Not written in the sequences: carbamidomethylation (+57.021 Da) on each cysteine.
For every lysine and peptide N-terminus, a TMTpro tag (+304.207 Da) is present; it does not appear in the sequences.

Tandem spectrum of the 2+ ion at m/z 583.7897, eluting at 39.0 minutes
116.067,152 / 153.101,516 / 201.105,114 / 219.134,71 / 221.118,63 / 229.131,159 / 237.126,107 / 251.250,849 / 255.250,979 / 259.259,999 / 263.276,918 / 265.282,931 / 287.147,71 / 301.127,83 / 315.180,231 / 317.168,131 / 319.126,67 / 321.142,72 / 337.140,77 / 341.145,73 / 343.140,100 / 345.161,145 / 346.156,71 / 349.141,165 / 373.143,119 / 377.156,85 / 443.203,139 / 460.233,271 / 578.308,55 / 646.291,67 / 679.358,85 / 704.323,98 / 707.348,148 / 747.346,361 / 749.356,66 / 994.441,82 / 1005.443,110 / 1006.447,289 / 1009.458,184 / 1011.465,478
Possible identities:
1) DTGEPMGR [75%]
Peaks accounted for:
- y3-NH3, 346.16
- y4-NH3, 443.20
- y4, 460.23
- b3, 578.31
- y6, 646.29
- a4, 679.36
- b4, 707.35
- y7, 747.35

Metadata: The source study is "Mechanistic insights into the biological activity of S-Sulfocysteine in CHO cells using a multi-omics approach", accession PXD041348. Source species: Cricetulus griseus. Sample details: run type: fraction series; strain: CHO-K1 GS; material: cells; extract: tryptic peptides, high pH reversed-phase fraction; fraction: fraction 1. Peptides were produced with trypsin as the protease. Source instrument: timsTOF Pro.